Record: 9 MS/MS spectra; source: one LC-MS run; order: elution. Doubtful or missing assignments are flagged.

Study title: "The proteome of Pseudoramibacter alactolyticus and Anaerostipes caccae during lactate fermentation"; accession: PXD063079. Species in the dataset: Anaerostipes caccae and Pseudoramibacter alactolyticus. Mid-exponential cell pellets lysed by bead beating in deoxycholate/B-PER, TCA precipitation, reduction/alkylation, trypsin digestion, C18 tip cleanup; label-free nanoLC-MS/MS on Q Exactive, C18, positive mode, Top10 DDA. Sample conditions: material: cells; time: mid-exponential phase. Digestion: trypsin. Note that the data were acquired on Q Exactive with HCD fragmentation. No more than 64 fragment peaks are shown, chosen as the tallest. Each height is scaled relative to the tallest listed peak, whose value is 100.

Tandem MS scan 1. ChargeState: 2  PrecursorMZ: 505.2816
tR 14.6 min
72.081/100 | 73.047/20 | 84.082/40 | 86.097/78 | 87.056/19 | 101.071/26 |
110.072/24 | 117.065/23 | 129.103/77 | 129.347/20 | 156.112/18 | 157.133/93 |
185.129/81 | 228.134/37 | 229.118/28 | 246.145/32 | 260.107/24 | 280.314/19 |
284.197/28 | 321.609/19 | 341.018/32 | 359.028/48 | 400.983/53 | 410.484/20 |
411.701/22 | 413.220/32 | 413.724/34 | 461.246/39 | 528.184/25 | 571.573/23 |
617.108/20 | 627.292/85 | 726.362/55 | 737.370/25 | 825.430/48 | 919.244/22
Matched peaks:
- imm. V, 72.081
- a2, 157.133
- y6, 627.292
- b2, 185.129
- imm. L/I, 86.097
- y7, 726.362
- y8, 825.430
- y9-NH3^2, 461.246
- y8^2 iso1, 413.724
- y8^2, 413.220
- b3, 284.197
- imm. H, 110.072
- imm. N, 87.056
Call: AIVVSNHGGR (confidence 0.90)
Modifications: none; Calculated mass: 1008.5465 Da; Backbone bonds with an ion: 3 of 9; Protein: L-lactate oxidase (ANACAC_01459, B0MD16); Stretches of unproven order: A1-I2, S5-R10

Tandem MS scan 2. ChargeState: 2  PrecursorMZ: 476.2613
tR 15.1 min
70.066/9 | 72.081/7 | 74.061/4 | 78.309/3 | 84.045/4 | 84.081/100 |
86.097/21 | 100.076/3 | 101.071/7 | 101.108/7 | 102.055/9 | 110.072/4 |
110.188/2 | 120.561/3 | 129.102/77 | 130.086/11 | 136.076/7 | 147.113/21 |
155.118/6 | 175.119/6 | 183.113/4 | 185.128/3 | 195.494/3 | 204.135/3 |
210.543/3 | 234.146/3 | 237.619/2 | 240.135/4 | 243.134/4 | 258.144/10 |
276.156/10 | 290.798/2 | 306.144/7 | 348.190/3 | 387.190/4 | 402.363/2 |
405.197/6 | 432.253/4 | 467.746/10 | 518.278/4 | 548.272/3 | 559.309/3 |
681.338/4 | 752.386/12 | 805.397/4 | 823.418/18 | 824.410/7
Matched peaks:
- imm. K-NH3, 84.081
- y1-H2O, 129.102
- y1, 147.113
- imm. L/I, 86.097
- y7, 823.418
- y6, 752.386
- y1-NH3, 130.086
- y2-H2O, 258.144
- y2, 276.156
- precursor-NH3^2, 467.746
- imm. E, 102.055
- imm. Y, 136.076
- AAY internal, 306.144
- a1, 101.108
- y3, 405.197
- b7, 805.397
- y5, 681.338
- y4, 518.278
- y3-H2O, 387.190
- imm. E-H2O, 84.045
- b2-NH3, 183.113
- AYL internal, 348.190
Call: KAAYLEEK (confidence 0.99)
Modifications: none; Calculated mass: 950.5073 Da; Backbone bonds with an ion: 7 of 7; Protein: Phosphoenolpyruvate-protein phosphotransferase (ptsP, B0MJA7); Stretches of unproven order: none

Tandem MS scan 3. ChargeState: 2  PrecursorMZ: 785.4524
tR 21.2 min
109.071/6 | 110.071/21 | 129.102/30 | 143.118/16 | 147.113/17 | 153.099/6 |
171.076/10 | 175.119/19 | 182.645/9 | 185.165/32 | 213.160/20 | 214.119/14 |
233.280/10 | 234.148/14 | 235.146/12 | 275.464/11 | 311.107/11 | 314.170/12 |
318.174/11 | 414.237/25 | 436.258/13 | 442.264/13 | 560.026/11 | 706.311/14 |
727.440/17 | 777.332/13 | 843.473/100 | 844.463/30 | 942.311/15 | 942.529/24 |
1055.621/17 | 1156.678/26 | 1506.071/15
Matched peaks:
- y7, 843.473
- y10, 1156.678
- b4, 414.237
- y8, 942.529
- y1, 175.119
- y9, 1055.621
- b7, 727.440
Call: KGEVTLVPNSLKER (confidence 0.90)
Modifications: none; Calculated mass: 1568.8886 Da; Backbone bonds with an ion: 5 of 13; Protein: CRISPR-associated protein, CT1132 family (ANACAC_00044, B0M917); Stretches of unproven order: K1-V4, P8-E13

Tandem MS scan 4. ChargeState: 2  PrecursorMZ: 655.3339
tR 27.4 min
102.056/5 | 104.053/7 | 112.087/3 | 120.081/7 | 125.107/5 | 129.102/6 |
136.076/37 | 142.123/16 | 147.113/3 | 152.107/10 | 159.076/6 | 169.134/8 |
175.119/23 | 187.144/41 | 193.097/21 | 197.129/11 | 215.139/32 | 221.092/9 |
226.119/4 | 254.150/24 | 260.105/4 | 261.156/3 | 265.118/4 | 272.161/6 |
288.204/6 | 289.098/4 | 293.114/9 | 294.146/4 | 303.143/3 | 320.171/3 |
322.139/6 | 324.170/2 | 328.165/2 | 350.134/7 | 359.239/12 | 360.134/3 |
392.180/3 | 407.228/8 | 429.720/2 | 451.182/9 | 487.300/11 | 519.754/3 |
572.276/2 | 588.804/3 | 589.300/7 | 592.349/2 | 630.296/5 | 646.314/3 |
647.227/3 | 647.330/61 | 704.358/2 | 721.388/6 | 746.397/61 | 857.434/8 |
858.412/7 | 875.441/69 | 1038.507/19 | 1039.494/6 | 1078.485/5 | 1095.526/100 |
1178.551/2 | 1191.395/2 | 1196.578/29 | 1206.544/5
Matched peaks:
- y9, 1095.526
- y7, 875.441
- y6, 746.397
- y5, 647.330
- a2, 187.144
- imm. Y, 136.076
- b2, 215.139
- y10, 1196.578
- b3-H2O, 254.150
- y1, 175.119
- GY-CO internal, 193.097
- y8, 1038.507
- y3, 359.239
- y4, 487.300
- b2-H2O, 197.129
- GY internal, 221.092
- TGYE internal, 451.182
- YE internal, 293.114
- y7-H2O, 857.434
- y7-NH3, 858.412
- GYE internal, 350.134
- TGY internal, 322.139
- b3, 272.161
- y2, 288.204
- TG internal, 159.076
- imm. E, 102.056
- YE-CO internal, 265.118
- VC(cam) internal, 260.105
- C(cam)Q internal, 289.098
- C(cam)QA internal, 360.134
- imm. R-NH3, 112.087
- YEV internal, 392.180
- y8^2, 519.754
- y5^2, 324.170
Call: LTGYEVC(cam)QAIR (confidence 0.99)
Modifications: carbamidomethylation on C7; Calculated mass: 1308.6496 Da; Backbone bonds with an ion: 10 of 10; Protein: Stage 0 sporulation protein A homolog (ANACAC_01255, B0MCG4); Stretches of unproven order: none

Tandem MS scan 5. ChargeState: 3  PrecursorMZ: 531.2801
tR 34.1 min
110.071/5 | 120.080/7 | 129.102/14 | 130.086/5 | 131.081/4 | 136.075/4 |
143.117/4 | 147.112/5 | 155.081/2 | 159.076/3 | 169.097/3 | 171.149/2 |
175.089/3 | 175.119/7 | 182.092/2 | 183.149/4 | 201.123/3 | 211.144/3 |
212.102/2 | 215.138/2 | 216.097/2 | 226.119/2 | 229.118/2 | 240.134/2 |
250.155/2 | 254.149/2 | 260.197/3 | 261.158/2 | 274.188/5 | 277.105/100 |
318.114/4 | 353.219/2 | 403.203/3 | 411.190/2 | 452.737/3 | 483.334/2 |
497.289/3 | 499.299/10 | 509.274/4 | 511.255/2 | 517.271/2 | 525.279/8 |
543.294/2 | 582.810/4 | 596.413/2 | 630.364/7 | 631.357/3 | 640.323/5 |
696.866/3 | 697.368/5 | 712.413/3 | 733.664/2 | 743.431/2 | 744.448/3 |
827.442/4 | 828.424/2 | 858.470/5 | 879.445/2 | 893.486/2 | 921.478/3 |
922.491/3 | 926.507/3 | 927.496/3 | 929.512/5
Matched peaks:
- precursor-H2O^3, 525.279
- y1, 175.119
- imm. F, 120.080
- y11^2, 640.323
- y12^2 iso1, 697.368
- y10^2, 582.810
- y9^2, 509.274
- y8^2, 452.737
- y12^2, 696.866
- y7^2, 403.203
- b2-H2O, 182.092
- b4-NH3, 411.190
Call: QALDFLVENSGSRR (confidence 0.90)
Modifications: none; Calculated mass: 1590.8114 Da; Backbone bonds with an ion: 7 of 13; Protein: Six-Cys-in-45 modification radical SAM protein (ANACAC_00913, B0MBX0); Stretches of unproven order: Q1-A2, E8-R13

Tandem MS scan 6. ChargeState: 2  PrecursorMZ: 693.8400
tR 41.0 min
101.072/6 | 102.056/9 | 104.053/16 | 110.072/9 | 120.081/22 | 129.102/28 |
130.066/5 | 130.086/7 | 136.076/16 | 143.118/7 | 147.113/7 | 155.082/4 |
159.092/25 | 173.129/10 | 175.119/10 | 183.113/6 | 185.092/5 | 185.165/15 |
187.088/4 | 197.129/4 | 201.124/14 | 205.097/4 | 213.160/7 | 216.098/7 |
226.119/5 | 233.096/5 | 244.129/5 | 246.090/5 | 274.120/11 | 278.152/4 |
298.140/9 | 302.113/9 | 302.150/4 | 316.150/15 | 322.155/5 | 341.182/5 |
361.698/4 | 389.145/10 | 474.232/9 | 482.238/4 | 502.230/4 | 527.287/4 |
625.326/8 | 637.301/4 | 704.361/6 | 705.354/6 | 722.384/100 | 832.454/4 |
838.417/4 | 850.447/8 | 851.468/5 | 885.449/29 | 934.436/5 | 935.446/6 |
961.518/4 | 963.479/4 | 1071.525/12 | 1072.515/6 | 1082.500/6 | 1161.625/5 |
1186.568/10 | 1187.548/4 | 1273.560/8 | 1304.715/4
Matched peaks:
- y6, 722.384
- y7, 885.449
- imm. W, 159.092
- imm. Y, 136.076
- b3, 316.150
- b2, 201.124
- y8, 1071.525
- DW-CO internal, 274.120
- y9, 1186.568
- SDW internal, 389.145
- y1, 175.119
- a2, 173.129
- a4, 474.232
- DW internal, 302.113
- b3-H2O, 298.140
- y5, 625.326
- y6-NH3, 705.354
- b2-H2O, 183.113
- PS internal, 185.092
- b4, 502.230
- y10^2, 637.301
- y6^2, 361.698
Call: LSDWYPSLSYR (confidence 0.99)
Modifications: none; Calculated mass: 1385.6616 Da; Backbone bonds with an ion: 7 of 10; Protein: N-acetylmuramoyl-L-alanine amidase (ANACAC_01228, B0MCD7); Stretches of unproven order: S7-Y10

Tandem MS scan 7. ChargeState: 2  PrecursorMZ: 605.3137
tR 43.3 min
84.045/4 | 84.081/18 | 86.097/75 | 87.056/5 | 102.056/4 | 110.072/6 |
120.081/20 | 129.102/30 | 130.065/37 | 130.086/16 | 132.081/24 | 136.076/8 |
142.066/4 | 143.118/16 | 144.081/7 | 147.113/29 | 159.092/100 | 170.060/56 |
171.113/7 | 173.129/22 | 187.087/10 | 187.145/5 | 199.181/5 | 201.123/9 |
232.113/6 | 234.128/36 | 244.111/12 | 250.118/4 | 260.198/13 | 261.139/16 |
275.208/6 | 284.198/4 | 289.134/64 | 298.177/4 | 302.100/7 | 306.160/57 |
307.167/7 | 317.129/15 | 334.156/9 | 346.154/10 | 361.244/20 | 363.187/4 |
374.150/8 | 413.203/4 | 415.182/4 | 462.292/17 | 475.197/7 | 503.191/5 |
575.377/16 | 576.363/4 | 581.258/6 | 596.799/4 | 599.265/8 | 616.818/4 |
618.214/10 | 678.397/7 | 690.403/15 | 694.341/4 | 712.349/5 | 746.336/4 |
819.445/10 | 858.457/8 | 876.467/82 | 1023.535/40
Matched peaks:
- imm. W, 159.092
- y8, 876.467
- imm. L/I, 86.097
- a2, 306.160
- y9, 1023.535
- y1-H2O, 129.102
- y1, 147.113
- y3, 361.244
- imm. F, 120.081
- imm. K-NH3, 84.081
- y4, 462.292
- y5, 575.377
- y1-NH3, 130.086
- y6, 690.403
- y2, 260.198
- y7, 819.445
- b2, 334.156
- y8-H2O, 858.457
- GED internal, 302.100
- imm. E, 102.056
- imm. E-H2O, 84.045
- GEDL internal, 415.182
- precursor-NH3^2, 596.799
Call: WFGEDLTTIK (confidence 0.99)
Modifications: none; Calculated mass: 1208.6077 Da; Backbone bonds with an ion: 9 of 9; Protein: ABC transporter, substrate-binding protein, family 3 (ANACAC_00134, B0M9G6); Stretches of unproven order: none

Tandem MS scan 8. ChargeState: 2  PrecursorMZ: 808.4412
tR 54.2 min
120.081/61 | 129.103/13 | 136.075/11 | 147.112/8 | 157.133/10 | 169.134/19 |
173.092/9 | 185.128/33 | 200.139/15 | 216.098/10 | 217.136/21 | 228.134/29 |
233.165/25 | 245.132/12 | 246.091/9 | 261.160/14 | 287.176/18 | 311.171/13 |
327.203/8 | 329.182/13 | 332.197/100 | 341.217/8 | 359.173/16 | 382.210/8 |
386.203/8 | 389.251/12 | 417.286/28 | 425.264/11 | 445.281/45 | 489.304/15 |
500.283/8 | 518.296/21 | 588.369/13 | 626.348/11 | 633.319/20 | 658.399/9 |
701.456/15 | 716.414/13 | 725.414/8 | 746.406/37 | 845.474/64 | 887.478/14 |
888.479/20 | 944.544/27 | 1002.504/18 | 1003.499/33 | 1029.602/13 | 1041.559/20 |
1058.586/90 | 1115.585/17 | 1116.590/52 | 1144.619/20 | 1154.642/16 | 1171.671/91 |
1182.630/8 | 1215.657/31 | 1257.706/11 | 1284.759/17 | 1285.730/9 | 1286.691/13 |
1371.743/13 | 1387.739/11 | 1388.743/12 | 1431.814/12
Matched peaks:
- a2, 217.136
- y11, 1144.619
- b3, 359.173
- y2-H2O, 200.139
- y5, 489.304
- y7, 701.456
- y13, 1371.743
- y10, 1029.602
- y1-H2O, 129.103
- y6, 588.369
- b2, 245.132
- y12, 1257.706
- y1, 147.112
Call: LMNLDDNVIVASLAK (confidence 0.90)
Modifications: none; Calculated mass: 1614.8651 Da; Backbone bonds with an ion: 8 of 14; Protein: DNA gyrase subunit A (gyrA, B0MGR7); Stretches of unproven order: L1-M2, D6-V8, A11-A14
Further peaks fit a co-eluting peptide: LAFIINVVLDENKK/2 at m/z 808.48, with b2 185.128, b3 332.197, y3 389.251, b4 445.281, y4 518.296, y5 633.319, y6 746.406, y7 845.474, y8 944.544, y9 1058.586, y10 1171.671, y11 1284.759, y12 1431.814

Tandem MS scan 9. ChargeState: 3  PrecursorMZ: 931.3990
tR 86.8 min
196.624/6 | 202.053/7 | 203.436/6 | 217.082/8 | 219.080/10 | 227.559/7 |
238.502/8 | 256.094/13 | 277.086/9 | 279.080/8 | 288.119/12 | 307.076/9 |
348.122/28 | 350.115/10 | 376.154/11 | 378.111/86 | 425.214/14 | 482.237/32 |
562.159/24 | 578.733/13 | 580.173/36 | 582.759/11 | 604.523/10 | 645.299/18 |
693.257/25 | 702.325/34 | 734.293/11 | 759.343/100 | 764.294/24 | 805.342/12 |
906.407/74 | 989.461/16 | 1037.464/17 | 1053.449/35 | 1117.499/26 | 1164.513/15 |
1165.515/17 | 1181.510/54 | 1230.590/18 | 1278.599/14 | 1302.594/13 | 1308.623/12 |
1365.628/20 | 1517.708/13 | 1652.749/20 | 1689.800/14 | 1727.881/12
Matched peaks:
- y7, 759.343
- y8, 906.407
- y10, 1181.510
- y9, 1053.449
- y6, 702.325
- y4, 482.237
- y12, 1365.628
- y15, 1652.749
- y11-CH4SO, 1230.590
- y5, 645.299
- y3, 425.214
- y14-CH4SO, 1517.708
- ASE internal, 288.119
- SE internal, 217.082
Call: C(cam)YASDIAMEVASEAIQM(ox)FGGYGYSR (confidence 0.80); alternatively C(cam)YASDIAM(ox)EVASEAIQMFGGYGYSR (confidence 0.10)
Protein: Acyl-CoA dehydrogenase, C-terminal domain protein (ANACAC_01346, B0MCQ4)